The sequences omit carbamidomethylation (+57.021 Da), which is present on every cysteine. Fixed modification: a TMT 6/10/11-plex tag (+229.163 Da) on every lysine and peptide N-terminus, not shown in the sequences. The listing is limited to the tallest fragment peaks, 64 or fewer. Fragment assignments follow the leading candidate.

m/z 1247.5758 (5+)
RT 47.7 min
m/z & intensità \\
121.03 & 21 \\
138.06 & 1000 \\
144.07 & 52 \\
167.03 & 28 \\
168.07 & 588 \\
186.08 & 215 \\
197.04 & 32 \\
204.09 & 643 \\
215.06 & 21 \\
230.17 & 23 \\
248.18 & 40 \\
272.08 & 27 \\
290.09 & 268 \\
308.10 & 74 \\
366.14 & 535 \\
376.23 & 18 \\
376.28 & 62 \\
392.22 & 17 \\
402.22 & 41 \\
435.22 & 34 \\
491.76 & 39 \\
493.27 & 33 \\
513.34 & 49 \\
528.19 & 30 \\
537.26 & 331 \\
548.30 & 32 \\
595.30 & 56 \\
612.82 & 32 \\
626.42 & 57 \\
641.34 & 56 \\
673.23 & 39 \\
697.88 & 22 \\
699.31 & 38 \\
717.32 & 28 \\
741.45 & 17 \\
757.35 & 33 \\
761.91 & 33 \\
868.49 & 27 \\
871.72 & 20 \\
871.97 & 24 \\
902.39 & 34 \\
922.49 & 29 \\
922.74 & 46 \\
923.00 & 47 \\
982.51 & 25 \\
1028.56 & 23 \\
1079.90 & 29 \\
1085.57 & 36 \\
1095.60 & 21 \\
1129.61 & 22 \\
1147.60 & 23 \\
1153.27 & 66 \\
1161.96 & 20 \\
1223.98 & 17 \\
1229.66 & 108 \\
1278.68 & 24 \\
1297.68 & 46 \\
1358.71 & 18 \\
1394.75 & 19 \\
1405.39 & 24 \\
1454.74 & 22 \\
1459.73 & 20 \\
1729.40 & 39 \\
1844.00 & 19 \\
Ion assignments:
HexNAc fragment 138.06
HexNAc fragment 144.07
HexNAc-2H2O 168.07
HexNAc-H2O 186.08
HexNAc 204.09
tag ion 230.17
HexHexNAc 366.14
y1 376.28
b2 402.22
b6 2+ 435.22
b7 2+ 491.76
y2 513.34
Hex2HexNAc 528.19
b8 2+ 548.30
b9 2+ 612.82
y3 626.42
b10 2+ 641.34
b11 2+ 697.88
y4 741.45
b12 2+ 761.91
b7 982.51
y7 1028.56
Y0 3+ 1085.57
b8 1095.60
y8 1129.61
Y1 3+ 1153.27
y10 1358.71
b11 1394.75
Y1 2+ 1729.40
Putative peptide: GDTHTQILEGLQFNLTQTSEADIHK plus an N-glycan near 2977 Da; its composition is open, taking the precursor as the M+2 isotope peak (confidence 90%)
Measured neutral mass: 6232.843 Da

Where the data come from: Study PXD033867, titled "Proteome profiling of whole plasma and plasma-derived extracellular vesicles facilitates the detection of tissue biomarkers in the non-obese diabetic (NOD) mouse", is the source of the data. The biological source of the sample is Mus musculus. Conditions of this sample: strain: NOD; fraction: HiRIEF fraction 02. The protein sample was treated with trypsin for digestion. Instrument used: Q Exactive HF. Fragmentation used: HCD.